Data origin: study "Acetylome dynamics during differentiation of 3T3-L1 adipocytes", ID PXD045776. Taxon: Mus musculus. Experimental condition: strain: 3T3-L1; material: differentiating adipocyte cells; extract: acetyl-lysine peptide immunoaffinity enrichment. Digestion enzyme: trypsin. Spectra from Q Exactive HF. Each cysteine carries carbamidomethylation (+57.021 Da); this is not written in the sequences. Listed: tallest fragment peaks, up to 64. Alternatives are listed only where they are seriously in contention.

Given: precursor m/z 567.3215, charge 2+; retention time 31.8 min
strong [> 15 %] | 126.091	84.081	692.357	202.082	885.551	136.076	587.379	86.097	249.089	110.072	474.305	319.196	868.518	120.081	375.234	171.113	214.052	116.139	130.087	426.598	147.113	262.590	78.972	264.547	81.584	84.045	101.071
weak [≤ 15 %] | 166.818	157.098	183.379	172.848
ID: TM(ox)QK(ac)LVVTR
Confidence: near certain
Modifications: oxidation on M2 and acetylation on K4 | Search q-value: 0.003 | Protein: Prostaglandin reductase-3 (Ptgr3, Q8BGC4) | Organism: Mus musculus | Order taken from the database: T1-M2, Q3-K4, V7-R9
Assignments:
375.23  y3+
474.31  y4+
587.38  y5+
885.55  y7+
249.09  b2+
868.52  y7-NH3+
84.05  imm Q-NH3
86.10  imm L/I
101.07  imm Q
126.09  imm K(ac)-NH3